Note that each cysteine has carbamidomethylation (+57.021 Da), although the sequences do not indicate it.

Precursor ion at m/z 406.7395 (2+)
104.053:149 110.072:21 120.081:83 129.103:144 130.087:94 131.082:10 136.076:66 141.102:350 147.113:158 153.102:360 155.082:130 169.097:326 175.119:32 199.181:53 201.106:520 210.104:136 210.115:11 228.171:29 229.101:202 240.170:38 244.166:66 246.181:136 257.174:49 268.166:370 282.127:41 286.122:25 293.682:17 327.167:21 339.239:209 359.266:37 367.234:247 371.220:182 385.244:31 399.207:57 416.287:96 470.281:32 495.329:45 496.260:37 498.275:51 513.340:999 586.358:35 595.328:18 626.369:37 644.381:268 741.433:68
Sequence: APMPGLVK
Chance of being right: 0.99
Error: +2.3 ppm
Matched intensity: 78%
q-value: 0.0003
Peaks accounted for: 147.113 y1; 246.181 y2; 359.266 y3; 416.287 y4; 513.340 y5; 257.174 y5++; 644.381 y6; 741.433 y7; 371.220 y7++; 169.097 b2; 129.103 y1-H2O; 130.087 y1-NH3; 228.171 y2-H2O; 282.127 b3-H2O; 141.102 a2; 155.082 PG internal; 201.106 PM-CO internal; 229.101 PM internal; 268.166 PGL internal; 286.122 MPG internal; 367.234 PGLV internal; 399.207 MPGL internal; 496.260 PMPGL internal; 595.328 PMPGLV internal; 104.053 Imm-M

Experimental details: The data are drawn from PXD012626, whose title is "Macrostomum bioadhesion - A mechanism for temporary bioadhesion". The sample under study is from Macrostomum lignano. Proteolysis was carried out with trypsin. MS instrument: Q Exactive | fragmentation: HCD.